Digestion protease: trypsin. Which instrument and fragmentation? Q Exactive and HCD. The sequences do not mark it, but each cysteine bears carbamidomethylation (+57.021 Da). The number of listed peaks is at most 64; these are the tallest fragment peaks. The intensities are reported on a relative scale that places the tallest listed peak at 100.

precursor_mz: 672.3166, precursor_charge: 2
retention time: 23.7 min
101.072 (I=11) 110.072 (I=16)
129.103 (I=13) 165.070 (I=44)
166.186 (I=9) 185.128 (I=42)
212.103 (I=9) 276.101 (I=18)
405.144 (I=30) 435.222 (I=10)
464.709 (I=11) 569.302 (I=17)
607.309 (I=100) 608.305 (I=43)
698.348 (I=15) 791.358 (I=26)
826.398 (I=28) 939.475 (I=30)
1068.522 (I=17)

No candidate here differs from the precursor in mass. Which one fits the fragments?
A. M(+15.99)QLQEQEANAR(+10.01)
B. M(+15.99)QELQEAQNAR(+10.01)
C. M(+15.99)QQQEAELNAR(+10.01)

B = M(+15.99)QELQEAQNAR(+10.01).

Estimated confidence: secure, 99%
Interpreted peaks: 101.072 [imm Q]; 185.128 [y1+]; 212.103 [b2-CH4SO+]; 276.101 [b2+]; 405.144 [b3+]; 569.302 [y5+]; 698.348 [y6+]; 826.398 [y7+]; 939.475 [y8+]; 1068.522 [y9+]